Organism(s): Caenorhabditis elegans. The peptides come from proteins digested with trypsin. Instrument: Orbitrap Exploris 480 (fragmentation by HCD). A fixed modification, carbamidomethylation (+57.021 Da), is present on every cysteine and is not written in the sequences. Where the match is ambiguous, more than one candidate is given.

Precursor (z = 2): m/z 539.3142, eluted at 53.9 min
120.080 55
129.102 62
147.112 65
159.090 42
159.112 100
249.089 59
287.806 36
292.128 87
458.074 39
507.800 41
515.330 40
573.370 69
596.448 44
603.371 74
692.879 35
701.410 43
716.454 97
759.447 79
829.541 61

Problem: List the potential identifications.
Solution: M[+15.9949]TLIETLLK (confidence 99%)

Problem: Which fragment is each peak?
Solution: 129.102 (y1-H2O); 147.112 (y1); 249.089 (b2); 603.371 (y5); 716.454 (y6); 829.541 (y7)